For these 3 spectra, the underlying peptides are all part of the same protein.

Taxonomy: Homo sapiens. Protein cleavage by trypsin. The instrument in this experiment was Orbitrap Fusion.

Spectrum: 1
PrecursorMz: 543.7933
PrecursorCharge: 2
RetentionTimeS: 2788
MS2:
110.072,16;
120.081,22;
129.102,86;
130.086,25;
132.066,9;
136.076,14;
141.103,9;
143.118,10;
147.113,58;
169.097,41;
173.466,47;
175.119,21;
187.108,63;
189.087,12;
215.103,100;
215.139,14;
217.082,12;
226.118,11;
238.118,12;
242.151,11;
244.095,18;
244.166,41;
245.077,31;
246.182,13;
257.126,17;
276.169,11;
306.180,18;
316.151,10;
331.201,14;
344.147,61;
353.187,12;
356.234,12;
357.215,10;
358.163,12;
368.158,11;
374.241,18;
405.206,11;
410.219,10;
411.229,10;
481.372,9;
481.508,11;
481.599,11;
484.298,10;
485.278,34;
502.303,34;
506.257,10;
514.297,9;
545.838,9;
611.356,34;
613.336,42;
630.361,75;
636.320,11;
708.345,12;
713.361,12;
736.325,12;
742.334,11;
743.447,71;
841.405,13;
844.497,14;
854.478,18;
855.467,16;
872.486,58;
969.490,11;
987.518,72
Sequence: VDELQQQVK
Match confidence: near certain
Annotation: 129.102 y1-H2O; 130.086 y1-NH3; 147.113 y1; 187.108 a2; 215.103 b2; 217.082 int. DE-CO; 242.151 int. LQ; 245.077 int. DE; 246.182 y2; 257.126 int. QQ; 316.151 a3; 344.147 b3; 356.234 y3-H2O; 357.215 y3-NH3; 358.163 int. DEL; 374.241 y3; 485.278 y4-NH3; 502.303 y4; 613.336 y5-NH3; 630.361 y5; 743.447 y6; 841.405 b7; 854.478 y7-H2O; 855.467 y7-NH3; 872.486 y7; 969.490 y8-H2O; 987.518 y8

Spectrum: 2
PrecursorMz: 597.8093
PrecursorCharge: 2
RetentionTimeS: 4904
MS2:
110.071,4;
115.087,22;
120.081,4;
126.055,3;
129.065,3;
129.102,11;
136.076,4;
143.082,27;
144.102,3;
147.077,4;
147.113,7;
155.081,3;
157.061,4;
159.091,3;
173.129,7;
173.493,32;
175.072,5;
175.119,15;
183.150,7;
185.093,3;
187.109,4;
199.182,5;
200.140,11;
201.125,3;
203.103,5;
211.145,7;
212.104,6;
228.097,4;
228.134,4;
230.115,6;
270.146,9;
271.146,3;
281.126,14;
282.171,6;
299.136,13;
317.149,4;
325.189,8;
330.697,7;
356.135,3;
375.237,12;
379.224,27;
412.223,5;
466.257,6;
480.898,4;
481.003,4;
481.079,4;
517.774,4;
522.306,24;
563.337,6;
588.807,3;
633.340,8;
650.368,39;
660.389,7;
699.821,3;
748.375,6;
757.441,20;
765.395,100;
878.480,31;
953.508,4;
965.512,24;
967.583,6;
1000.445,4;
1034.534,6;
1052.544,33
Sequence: AASSIDQFSIR
Match confidence: near certain
Annotation: 115.087 a2; 120.081 F immonium; 143.082 b2; 147.077 int. SS-CO; 157.061 int. SS-H2O; 173.129 int. SI-CO; 175.072 int. SS; 175.119 y1; 201.125 int. SI; 212.104 b3-H2O; 230.115 b3; 299.136 b4-H2O; 317.149 b4; 375.237 y3; 412.223 b5-H2O; 517.774 y9-H2O^2; 522.306 y4; 588.807 prec-H2O^2; 633.340 y5-NH3; 650.368 y5; 748.375 y6-NH3; 765.395 y6; 878.480 y7; 965.512 y8; 1034.534 y9-H2O; 1052.544 y9

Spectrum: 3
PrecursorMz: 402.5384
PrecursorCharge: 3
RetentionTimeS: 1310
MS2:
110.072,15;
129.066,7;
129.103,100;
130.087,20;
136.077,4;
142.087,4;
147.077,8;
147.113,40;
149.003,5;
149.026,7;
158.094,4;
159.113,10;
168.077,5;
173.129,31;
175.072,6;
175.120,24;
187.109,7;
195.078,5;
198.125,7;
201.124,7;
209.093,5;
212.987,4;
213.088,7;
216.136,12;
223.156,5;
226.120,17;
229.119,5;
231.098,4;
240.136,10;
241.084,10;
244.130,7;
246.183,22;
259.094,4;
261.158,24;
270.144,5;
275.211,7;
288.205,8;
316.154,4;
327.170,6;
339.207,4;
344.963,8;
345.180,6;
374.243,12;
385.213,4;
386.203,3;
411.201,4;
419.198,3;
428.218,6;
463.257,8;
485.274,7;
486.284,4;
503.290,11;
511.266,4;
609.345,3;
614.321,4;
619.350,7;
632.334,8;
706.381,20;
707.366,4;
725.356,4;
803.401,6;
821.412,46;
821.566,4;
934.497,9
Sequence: SKETQEELNK
Match confidence: near certain
Annotation: 129.103 y1-H2O; 130.087 y1-NH3; 147.113 y1; 198.125 b2-H2O; 216.136 b2; 244.130 y2-NH3; 261.158 y2; 327.170 b3-H2O; 345.180 b3; 374.243 y3; 428.218 b4-H2O; 485.274 y4-H2O; 503.290 y4; 614.321 y5-H2O; 632.334 y5
Probable co-eluting peptide: VSSIDSSEQKK [z=3] - 187.109 b2; 275.211 y2; 619.350 y5; 706.381 y6; 821.412 y7; 934.497 y8

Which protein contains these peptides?
Golgin subfamily A member 5 (GOLGA5, Q8TBA6).

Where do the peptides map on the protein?
SKETQEELNK (252-261), VDELQQQVK (407-415), AASSIDQFSIR (676-686).

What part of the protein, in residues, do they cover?
Covered: 30 of 731 residues = 4%.